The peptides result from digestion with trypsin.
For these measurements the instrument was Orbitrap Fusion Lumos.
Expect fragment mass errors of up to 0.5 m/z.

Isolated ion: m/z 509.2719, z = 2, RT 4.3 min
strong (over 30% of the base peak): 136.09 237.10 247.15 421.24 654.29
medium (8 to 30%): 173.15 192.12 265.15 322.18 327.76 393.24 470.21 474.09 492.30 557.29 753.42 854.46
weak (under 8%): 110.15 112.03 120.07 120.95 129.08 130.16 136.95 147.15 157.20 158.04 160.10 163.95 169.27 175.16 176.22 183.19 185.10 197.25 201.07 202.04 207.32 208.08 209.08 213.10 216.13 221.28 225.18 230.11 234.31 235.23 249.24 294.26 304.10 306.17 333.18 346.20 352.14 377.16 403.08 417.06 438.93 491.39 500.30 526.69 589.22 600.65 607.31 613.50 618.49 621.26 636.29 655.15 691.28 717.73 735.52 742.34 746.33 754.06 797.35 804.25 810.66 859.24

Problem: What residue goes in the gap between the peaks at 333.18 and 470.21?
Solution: The peaks are 137.03 apart, matching histidine (H) with residue mass 137.06.

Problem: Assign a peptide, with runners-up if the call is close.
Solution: YTVPSHVSK [99%]

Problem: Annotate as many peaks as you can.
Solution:
110.15  imm H
129.08  y1-H2O+
147.15  y1+
237.10  a2+
247.15  b2-H2O+
265.15  b2+
327.76  y6++
333.18  y3+
346.20  b3-H2O+
377.16  y7++
470.21  y4+
500.30  p-H2O++
557.29  y5+
636.29  y6-H2O+
654.29  y6+
655.15  y6+ M+1
753.42  y7+
854.46  y8+

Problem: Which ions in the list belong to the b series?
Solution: b2.